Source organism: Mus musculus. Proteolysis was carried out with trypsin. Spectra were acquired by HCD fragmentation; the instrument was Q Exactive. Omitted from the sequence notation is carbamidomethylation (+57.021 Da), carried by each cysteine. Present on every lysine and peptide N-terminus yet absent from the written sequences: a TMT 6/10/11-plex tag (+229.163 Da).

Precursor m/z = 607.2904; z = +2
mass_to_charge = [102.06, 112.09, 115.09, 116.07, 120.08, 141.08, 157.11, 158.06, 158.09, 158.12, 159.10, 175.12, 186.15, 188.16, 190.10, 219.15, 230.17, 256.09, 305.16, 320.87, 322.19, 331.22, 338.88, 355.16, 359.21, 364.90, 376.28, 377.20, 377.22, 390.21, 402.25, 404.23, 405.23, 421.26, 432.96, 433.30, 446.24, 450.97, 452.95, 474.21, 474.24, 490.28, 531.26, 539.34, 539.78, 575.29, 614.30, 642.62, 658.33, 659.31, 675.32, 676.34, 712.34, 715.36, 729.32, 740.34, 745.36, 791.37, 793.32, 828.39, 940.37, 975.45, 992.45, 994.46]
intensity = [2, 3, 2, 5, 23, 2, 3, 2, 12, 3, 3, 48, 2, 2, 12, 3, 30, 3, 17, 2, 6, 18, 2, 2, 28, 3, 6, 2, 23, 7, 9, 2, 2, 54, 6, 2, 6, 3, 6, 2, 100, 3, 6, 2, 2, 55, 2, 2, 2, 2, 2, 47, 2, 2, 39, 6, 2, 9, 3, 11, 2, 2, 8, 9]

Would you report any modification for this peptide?
Yes; deamidation on N2 and oxidation on M4.

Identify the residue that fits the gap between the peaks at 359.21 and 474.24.
The observed gap, 115.03, agrees with the residue mass of asparagine (N) with deamidation, 115.03.

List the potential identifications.
- EN(+0.98)GM(+15.99)DVFR (0.99)

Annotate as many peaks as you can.
102.06 E immonium | 112.09 R-NH3 immonium | 120.08 F immonium | 157.11 y1-H2O | 158.09 y1-NH3 | 175.12 y1 | 230.17 whole tag | 305.16 y2-NH3 | 322.19 y2 | 331.22 a1 | 359.21 b1 | 404.23 y3-NH3 | 421.26 y3 | 446.24 a2 | 474.24 b2 | 531.26 b3 | 575.29 precursor-CH4SO++ | 614.30 b4-CH4SO | 676.34 y6-CH4SO | 729.32 b5-CH4SO | 740.34 y6 | 791.37 y7-CH4SO | 793.32 b5 | 828.39 b6-CH4SO

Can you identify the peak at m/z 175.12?
The m/z 175.12 peak is y1, meaning the last residue (R), charge 1+.

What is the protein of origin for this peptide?
Pyruvate carboxylase, mitochondrial (Pc, Q05920), residues 668 to 675 (not unique: other genes encoding it, 1).

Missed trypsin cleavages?
Count: 0.

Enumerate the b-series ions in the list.
b1, b2, b3 and b5.